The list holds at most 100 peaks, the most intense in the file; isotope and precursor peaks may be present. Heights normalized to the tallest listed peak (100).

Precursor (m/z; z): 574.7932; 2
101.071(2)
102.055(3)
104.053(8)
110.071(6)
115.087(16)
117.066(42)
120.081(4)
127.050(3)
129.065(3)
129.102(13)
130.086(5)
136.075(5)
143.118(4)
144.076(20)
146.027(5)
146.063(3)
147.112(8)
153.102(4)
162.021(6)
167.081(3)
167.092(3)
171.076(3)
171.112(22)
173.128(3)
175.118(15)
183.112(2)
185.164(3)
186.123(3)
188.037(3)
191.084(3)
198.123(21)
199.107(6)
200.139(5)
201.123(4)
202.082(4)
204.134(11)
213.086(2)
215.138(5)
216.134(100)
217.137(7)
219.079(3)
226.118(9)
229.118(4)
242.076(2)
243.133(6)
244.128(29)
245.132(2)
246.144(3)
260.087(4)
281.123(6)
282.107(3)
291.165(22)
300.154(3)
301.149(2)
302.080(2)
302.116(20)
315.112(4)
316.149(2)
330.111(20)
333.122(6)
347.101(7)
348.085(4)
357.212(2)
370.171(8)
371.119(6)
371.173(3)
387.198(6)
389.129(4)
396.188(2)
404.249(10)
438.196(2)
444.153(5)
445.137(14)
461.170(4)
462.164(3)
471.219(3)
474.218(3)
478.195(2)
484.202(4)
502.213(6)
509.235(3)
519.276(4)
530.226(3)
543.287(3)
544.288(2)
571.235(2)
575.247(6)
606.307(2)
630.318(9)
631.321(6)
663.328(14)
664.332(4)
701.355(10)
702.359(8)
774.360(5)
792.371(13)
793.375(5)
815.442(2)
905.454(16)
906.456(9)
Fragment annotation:
y1 +K: 147.112
y2 +G: 204.134
y3 +S: 291.165
y4 +L: 404.249
y5 +D: 519.276
y6 +S: 606.307
y7 +G: 663.328
y8 +E: 792.371
y9 +I: 905.454
b2 +(+57.02)-SV: 244.128
b3 +I: 357.212
y1-H2O: 129.102
y1-NH3: 130.086
y2-H2O: 186.123
y8-H2O: 774.360
b2-H2O: 226.118
a1: 117.066
a2: 216.134
int LS-CO: 173.128
int LS-H2O: 183.112
int LS: 201.123
int IE-CO: 215.138
int DL: 229.118
int GSD-H2O: 242.076
int IE: 243.133
int GSD: 260.087
int IEG: 300.154
int SDL: 316.149
int EGSD: 389.129
imm. E: 102.055
a2 isotope: 217.137
b2 isotope: 245.132
y7 isotope: 664.332
y8 isotope: 793.375
y9 isotope: 906.456
Sequences that fit: {"(+57.02)-SVIEGSDLSGK": "70%"}
Measured neutral mass: 1147.572 Da

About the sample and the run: Species: Rattus norvegicus. Sample details: method: nanoLC-MS/MS, data-dependent acquisition, label-free. Enzymatic digestion was performed using trypsin.